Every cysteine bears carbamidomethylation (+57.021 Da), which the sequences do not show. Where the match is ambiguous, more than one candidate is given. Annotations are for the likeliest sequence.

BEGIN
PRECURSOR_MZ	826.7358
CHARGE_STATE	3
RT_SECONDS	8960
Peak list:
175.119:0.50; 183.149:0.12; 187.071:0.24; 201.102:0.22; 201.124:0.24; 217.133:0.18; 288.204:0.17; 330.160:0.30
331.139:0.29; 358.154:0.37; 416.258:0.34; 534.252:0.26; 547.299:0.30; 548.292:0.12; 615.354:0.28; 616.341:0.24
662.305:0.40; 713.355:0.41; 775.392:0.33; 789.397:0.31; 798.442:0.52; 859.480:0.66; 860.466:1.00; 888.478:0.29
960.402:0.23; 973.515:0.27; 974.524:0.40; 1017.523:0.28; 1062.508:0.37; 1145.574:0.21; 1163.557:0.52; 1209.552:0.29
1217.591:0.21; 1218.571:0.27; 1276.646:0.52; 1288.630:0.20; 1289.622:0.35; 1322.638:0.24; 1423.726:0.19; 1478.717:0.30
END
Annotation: 175.12 is y1; 288.20 is y2; 416.26 is y4; 615.35 is y6; 859.48 is y8; 973.52 is y9; 1217.59 is y11; 1288.63 is y12; 960.40 is b11-H2O
Best candidate: VSN(deam)GAGSMSVSLVADENPFAQGALR (prob. 80%); something unlisted (prob. 20%)

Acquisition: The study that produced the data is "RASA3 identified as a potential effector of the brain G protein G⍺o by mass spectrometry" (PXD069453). This sample is of Mus musculus origin. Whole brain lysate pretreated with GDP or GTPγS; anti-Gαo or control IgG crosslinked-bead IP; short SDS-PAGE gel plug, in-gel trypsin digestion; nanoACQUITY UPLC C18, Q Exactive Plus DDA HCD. The sample: material: whole brain lysate immunoprecipitate; treatment: anti-Gαo IP, GTPγS; dose: 100 µM nucleotide; extract: gel plug in-gel tryptic digest. Proteins were subjected to digestion with trypsin. The instrument in this experiment was Q Exactive Plus; ions were fragmented by HCD.